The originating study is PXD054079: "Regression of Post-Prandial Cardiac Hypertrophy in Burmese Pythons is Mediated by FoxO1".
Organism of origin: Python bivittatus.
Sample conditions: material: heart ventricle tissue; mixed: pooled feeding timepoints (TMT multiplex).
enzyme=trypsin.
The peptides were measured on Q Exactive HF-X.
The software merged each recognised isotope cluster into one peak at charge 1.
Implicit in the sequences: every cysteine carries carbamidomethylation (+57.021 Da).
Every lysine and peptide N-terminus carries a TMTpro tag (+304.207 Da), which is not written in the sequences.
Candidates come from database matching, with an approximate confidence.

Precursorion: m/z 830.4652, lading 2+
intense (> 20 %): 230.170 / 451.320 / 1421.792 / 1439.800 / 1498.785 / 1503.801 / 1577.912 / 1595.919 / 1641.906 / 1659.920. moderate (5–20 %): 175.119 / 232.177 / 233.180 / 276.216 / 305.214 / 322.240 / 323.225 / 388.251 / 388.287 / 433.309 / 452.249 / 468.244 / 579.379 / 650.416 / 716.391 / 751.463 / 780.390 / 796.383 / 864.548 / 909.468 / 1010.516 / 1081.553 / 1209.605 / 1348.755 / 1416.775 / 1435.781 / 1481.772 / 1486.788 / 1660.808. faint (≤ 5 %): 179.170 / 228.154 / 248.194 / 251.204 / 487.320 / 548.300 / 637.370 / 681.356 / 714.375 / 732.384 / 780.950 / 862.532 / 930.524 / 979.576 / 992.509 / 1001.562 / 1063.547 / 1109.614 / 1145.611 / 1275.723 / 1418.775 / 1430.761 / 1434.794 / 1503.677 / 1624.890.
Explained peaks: 1659.92 is parent, 451.32 is y1, 305.21 is whole tag, 796.38 is b4, 650.42 is y3, 864.55 is y5, 751.46 is y4, 579.38 is y2, 909.47 is b5, 1081.55 is b7, 1010.52 is b6, 1209.61 is b8, 468.24 is b1, 433.31 is y1-18, 992.51 is b6-18, 979.58 is y6, 1063.55 is b7-18, 681.36 is b3
Proposed sequence: M(+31.99)VNDLTAQK (90%)
Mods: dioxidation on M1 | Monoisotopic mass: 1658.9159 Da | Error: -0.0 ppm | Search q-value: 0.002 | From protein: Myosin heavy chain, cardiac muscle isoform isoform X3 (LOC103050634, A0A9F2QWV4) | Species: Python bivittatus | Observed mass: 1658.916 Da | Order not fixed by the main ion series: V2-N3